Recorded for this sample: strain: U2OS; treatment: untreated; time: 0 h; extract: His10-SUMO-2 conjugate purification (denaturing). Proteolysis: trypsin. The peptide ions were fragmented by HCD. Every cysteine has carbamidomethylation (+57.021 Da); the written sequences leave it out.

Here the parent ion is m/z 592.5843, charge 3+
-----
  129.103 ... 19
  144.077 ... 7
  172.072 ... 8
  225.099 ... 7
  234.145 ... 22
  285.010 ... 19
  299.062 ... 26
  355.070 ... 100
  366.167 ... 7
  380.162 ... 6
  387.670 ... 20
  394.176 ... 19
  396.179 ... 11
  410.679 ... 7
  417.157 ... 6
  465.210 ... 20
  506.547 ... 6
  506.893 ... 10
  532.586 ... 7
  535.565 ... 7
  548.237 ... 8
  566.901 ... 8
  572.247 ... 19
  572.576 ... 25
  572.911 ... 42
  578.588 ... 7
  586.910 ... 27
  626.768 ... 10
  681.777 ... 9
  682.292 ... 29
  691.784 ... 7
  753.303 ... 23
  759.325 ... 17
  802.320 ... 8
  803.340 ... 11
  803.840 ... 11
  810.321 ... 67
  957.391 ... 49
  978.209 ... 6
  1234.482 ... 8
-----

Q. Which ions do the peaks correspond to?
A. 234.145 = y2, 394.176 = y3, 465.210 = y4, 753.303 = y6, 810.321 = y7, 957.391 = y8, 626.768 = y11²⁺, 759.325 = y13²⁺, 535.565 = y14³⁺, 172.072 = b1, 682.292 = b6, 691.784 = b12²⁺, 129.103 = y1-H2O, 802.320 = b7-NH3, 144.077 = a1, 586.910 = parent-NH3³⁺, 225.099 = internal-SH, 417.157 = internal-GCQA

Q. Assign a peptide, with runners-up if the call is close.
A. (carb)-QSHQTGHFGCQACSK (confidence 99%)